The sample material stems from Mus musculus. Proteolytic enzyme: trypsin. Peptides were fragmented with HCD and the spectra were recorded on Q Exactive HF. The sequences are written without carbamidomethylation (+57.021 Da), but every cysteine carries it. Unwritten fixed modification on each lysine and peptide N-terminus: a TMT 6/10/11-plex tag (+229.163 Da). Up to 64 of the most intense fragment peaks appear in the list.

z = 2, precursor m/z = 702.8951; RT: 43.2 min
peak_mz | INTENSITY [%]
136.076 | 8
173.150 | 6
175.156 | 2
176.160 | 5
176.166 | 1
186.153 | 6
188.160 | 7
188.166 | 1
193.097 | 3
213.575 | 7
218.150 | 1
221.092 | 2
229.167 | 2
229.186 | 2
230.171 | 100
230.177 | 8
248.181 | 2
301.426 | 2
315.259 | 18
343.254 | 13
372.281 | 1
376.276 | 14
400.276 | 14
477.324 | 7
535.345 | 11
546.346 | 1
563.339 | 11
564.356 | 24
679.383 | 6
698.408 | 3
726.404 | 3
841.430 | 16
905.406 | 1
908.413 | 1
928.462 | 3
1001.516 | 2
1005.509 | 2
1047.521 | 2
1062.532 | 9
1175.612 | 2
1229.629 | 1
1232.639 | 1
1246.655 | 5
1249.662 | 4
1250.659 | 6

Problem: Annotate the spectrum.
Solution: y1 +K 376.276, y2 +T 477.324, y3 +S 564.356, y4 +D 679.383, y6 +YY 1005.509, y7 +G 1062.532, b1 +I 343.254, b2 +G 400.276, b3 +Y 563.339, b4 +Y 726.404, b5 +D 841.430, b6 +S 928.462, y3-H2O 546.346, a1 315.259, a2 372.281, a3 535.345, a4 698.408, GY-CO internal 193.097, GY internal 221.092, immonium Y 136.076, whole tag 230.171

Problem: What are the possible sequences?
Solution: IGYYDSTK
Assignment confidence: firm
Alternative assignments: none found

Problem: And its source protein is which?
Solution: Gamma-aminobutyric acid type B receptor subunit 1 (Gabbr1, Q9WV18), residues 549 to 556.

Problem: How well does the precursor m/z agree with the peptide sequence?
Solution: The deviation from the calculated m/z of 702.8924 is +3.9 ppm.